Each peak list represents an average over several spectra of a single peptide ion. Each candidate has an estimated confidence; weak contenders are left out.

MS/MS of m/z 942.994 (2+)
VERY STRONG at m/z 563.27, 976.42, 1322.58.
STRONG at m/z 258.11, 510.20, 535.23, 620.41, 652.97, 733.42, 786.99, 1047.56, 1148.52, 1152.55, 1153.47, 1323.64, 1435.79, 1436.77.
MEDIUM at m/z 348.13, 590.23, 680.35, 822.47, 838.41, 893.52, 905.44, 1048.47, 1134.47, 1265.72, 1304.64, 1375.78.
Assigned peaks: y2-H2O 258.11 | y4 510.20 | b6 563.27 | b7 620.41 | b15²⁺ or y14-H2O²⁺ 652.97 | y6 680.35 | b8 733.42 | y16²⁺ 786.99 | y17²⁺ 822.47 | y8 838.41 | b10 905.44 | b11 976.42 | b12 1047.56 | b12 iso1 1048.47 | b13 or y12-H2O 1134.47 | y12 1152.55 | y12 iso1 1153.47 | y13 1265.72 | b15 1304.64 | y14 1322.58 | y14 iso1 1323.64 | b16 1375.78 | y15 1435.79 | y15 iso1 1436.77
Sequence: LGAAHLGLGDAASAVAAYEK
Estimated confidence: 0.99
Mods: none | Elemental formula: C83H133N23O27 | Theoretical neutral mass: 1883.9741 Da | Explained intensity: 88% | Bonds covered: 12 of 19

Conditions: The origin of the sample is Zea mays. The fragments were produced by HCD. Fragment tolerance: 0.5 m/z.